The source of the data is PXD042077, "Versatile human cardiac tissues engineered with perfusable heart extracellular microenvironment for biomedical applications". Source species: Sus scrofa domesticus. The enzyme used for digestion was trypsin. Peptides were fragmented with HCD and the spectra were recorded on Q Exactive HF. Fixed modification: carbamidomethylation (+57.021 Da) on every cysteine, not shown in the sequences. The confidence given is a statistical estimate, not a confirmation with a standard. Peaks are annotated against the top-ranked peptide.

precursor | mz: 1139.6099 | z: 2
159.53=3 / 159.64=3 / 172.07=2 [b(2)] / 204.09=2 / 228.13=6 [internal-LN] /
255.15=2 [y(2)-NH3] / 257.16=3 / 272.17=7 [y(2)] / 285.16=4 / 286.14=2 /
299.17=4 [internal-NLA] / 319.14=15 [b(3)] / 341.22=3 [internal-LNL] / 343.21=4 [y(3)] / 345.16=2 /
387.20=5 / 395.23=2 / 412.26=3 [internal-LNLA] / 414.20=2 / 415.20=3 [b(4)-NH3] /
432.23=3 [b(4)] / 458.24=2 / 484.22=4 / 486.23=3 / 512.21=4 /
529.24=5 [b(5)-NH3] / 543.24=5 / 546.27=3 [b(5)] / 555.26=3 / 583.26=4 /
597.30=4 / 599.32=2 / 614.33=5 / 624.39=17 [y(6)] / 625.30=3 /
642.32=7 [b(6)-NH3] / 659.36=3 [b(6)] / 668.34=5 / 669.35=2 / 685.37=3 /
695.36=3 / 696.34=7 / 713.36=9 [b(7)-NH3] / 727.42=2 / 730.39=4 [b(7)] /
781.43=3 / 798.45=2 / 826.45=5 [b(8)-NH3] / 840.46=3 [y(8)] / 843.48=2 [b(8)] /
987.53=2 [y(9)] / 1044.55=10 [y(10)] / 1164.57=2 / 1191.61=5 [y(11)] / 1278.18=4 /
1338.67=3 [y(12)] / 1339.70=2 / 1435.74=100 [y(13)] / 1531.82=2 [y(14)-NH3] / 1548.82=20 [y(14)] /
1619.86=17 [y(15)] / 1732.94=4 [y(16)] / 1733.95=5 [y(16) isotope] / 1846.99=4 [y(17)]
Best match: NGFLNLALPFFGFSEPLAAPR
Match probability: 99%
Lower-ranked matches: nothing close
Modified residues: none; Molecular formula: C110H160N26O27; Matched intensity: 73%; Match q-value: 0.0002; Protein: Ubiquitin-like modifier-activating enzyme 1 (UBA1, A0A0B8RZ10); Species: Sus scrofa; Neutral mass: 2277.205 Da